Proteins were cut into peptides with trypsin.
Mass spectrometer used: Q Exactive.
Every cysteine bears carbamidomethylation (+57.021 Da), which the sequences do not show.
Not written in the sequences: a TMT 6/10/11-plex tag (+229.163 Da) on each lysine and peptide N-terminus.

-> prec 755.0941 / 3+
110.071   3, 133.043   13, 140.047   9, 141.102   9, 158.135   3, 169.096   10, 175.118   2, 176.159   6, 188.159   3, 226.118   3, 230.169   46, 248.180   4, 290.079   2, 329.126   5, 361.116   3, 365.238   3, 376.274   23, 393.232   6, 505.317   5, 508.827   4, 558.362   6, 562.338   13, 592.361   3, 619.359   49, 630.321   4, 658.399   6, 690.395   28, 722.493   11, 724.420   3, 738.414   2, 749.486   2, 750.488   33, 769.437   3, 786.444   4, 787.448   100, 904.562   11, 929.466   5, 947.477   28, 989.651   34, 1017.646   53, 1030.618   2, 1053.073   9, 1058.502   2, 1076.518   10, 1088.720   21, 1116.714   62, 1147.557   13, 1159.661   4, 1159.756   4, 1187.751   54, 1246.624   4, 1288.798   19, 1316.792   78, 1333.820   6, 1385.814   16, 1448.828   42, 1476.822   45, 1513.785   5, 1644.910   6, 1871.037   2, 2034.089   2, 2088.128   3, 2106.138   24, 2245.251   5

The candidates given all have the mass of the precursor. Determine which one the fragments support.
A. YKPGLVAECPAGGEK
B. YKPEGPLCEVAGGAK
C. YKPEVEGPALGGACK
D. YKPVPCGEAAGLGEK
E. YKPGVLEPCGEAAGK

Choice A (YKPGLVAECPAGGEK).

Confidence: very strong
Annotated peaks:
* 133.04 = immonium C(cam)
* 141.10 = internal PA-CO
* 169.10 = internal PA
* 226.12 = internal PAG
* 230.17 = intact tag
* 290.08 = internal EC
* 329.13 = internal CPA
* 361.12 = internal AEC
* 365.24 = a1
* 376.27 = y1
* 393.23 = b1
* 505.32 = y2
* 562.34 = y3
* 619.36 = y4
* 690.40 = y5
* 722.49 = a2
* 750.49 = b2
* 769.44 = y6-H2O
* 787.45 = y6
* 904.56 = b4
* 929.47 = y7-H2O
* 947.48 = y7
* 989.65 = a5
* 1017.65 = b5
* 1058.50 = y8-H2O
* 1076.52 = y8
* 1088.72 = a6
* 1116.71 = b6
* 1147.56 = y9
* 1159.76 = a7
* 1187.75 = b7
* 1246.62 = y10
* 1288.80 = a8
* 1316.79 = b8
* 1448.83 = a9
* 1476.82 = b9
* 1513.79 = y13
* 1644.91 = b11
* 1871.04 = y14